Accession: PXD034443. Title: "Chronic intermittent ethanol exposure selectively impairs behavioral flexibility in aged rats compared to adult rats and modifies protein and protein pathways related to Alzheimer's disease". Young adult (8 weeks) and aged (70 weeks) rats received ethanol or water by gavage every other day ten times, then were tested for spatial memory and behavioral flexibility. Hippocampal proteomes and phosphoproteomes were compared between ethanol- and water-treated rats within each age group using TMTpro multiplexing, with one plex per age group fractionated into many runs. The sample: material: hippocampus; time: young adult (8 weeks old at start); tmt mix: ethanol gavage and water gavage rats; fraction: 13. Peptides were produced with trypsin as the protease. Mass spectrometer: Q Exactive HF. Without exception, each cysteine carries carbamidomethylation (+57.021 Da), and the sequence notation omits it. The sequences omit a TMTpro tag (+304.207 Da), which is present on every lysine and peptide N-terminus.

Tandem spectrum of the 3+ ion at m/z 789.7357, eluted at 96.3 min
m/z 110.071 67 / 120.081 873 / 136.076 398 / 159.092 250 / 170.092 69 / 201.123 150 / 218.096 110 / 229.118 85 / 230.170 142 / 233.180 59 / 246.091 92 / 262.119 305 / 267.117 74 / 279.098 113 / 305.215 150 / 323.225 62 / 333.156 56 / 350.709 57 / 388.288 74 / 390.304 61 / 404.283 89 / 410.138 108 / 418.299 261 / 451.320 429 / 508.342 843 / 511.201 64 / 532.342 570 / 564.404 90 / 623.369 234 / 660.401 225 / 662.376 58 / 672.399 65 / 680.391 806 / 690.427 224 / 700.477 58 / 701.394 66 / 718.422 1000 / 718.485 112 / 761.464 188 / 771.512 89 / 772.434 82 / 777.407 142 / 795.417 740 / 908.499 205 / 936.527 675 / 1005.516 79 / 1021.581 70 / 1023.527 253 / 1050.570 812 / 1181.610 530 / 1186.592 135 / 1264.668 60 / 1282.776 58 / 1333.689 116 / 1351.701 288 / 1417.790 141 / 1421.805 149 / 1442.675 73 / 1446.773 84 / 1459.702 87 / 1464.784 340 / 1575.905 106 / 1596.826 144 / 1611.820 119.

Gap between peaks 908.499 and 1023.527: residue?
Spacing 115.028 -> aspartate (D), residue mass 115.027.

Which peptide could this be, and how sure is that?
LNWAFNMYDLDGDGK
Probability: 99%

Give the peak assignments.
b3 718.422, Imm-F 120.081, y2 508.342, b6 1050.570, y4 680.391, y5 795.417, b5 936.527, b2 532.342, b7 1181.610, y1 451.320, Imm-Y 136.076, internal FN 262.119, b1 418.299, y7 1023.527, Imm-W 159.092, y3 623.369, a3 690.427, y6 908.499, internal DL-CO 201.123, intact tag 305.215, y5-H2O 777.407, y8 1186.592, internal YD 279.098, internal NM-CO 218.096, internal MYD 410.138, internal NM 246.091, b9 1459.702, internal DL 229.118, b4-NH3 772.434, y7-H2O 1005.516, b9-NH3 1442.675, b3-NH3 701.394, a1 390.304, y4-H2O 662.376, internal AFN 333.156